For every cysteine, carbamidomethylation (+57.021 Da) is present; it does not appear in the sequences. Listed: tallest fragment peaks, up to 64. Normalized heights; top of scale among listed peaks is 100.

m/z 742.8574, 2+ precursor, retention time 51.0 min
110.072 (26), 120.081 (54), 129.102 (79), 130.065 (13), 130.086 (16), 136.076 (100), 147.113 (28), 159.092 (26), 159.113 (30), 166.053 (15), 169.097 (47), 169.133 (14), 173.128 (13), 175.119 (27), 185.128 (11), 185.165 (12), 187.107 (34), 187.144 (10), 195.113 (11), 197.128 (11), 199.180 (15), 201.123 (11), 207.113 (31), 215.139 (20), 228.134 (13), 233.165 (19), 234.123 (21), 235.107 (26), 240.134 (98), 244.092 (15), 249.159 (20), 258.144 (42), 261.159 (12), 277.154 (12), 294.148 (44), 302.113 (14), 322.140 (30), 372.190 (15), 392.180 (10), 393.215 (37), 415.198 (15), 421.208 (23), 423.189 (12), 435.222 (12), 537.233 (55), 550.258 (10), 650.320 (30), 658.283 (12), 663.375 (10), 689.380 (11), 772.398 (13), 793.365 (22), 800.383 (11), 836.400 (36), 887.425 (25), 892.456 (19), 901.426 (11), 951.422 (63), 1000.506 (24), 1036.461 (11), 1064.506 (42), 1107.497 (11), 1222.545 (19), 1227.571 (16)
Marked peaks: 166.053: y1, 294.148: y2, 423.189: y3, 537.233: y4, 650.320: y5, 836.400: y6, 951.422: y7, 1064.506: y8, 1227.571: y9, 187.107: b2, 258.144: b3, 421.208: b4, 772.398: y6-CH4SO, 887.425: y7-CH4SO, 1000.506: y8-CH4SO, 169.097: b2-H2O, 240.134: b3-H2O, 159.113: a2, 393.215: a4, 207.113: int(AY-CO), 228.134: int(IN), 235.107: int(AY), 244.092: int(NE), 249.159: int(YI-CO), 277.154: int(YI), 302.113: int(DW), 322.140: int(SAY), 392.180: int(YID), 415.198: int(IDW), 435.222: int(SAYI), 136.076: immonium Y, 159.092: immonium W
Interpretation: VSAYIDWINEKM[Oxidation]
Confidence in the match: confident, 99%
Runners-up: n/a
Mods: oxidation on M12 | Cleavages seen: 10 of 11 | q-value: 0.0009 | Protein: Chymotrypsin-C (CTRC, Q99895) | Position in protein: 255-266 | Protein's organism: Homo sapiens | Neutral mass: 1483.700 Da | Termini: one end was not made by the enzyme | Order not fixed by the main ion series: V1-S2

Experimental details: Digestion enzyme: trypsin.